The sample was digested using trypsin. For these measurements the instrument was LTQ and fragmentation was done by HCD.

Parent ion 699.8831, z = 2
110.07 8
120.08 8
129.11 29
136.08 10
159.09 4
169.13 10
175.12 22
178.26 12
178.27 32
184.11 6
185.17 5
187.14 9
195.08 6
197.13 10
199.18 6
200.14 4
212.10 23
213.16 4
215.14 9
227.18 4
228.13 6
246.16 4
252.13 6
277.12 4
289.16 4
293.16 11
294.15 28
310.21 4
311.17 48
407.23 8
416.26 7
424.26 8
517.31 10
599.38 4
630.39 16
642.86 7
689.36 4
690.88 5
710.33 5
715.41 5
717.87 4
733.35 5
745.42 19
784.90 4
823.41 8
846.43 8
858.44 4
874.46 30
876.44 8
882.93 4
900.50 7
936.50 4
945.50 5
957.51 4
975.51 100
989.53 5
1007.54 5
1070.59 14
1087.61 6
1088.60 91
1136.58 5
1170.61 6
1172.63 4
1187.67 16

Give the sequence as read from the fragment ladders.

The precursor's neutral mass is 1397.752 Da, given m/z 699.8831 and charge 2+.

The y series goes from the C-terminus, and its starting value is water plus a proton (19.018):
y1 175.12: +156.10 = R
y2 246.16: +71.04 = A
y4 416.26: +170.10 = a gap that fits A + V, or G + L/I (order open)
y5 517.31: +101.05 = T
y6 630.39: +113.08 = L/I
y7 745.42: +115.03 = possibly D
y8 874.46: +129.04 = E
y9 975.51: +101.05 = T
y10 1088.60: +113.09 = L/I
y11 1187.67: +99.07 = V
Last y -> MH+ (whole peptide): 211.09 = a gap that fits N + P (order open)

For the b series, read from the N-terminus and start from a proton (1.007):
b2 212.10: +211.09 = a gap that fits N + P (order open)
b3 311.17: +99.07 = V
b4 424.26: +113.09 = L/I

So far the sequence reads [211.09]VLTE[115.03]LT[170.10]AR, with masses in place of the unread parts. L stands for leucine or isoleucine, which have the same mass.

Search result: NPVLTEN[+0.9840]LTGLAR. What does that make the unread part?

- NP: calculated 211.096, observed 211.09
- N[+0.9840]: calculated 115.027, observed 115.03
- GL: calculated 170.106, observed 170.10
The peptide's calculated mass is 1397.751 Da.

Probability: 99%
Explained peaks:
169.13: PV-CO internal
175.12: y1
184.11: a2
185.17: VL-CO internal
187.14: LT-CO internal
195.08: b2-NH3
197.13: PV internal
212.10: b2
213.16: VL internal
215.14: LT internal
246.16: y2
293.16: b3-H2O
294.15: b3-NH3
310.21: PVL internal
311.17: b3
407.23: b4-NH3
416.26: y4
424.26: b4
517.31: y5
630.39: y6
642.86: y12++
690.88: p-H2O++
745.42: y7
874.46: y8
957.51: y9-H2O
975.51: y9
1070.59: y10-H2O
1088.60: y10
1136.58: b11-NH3
1187.67: y11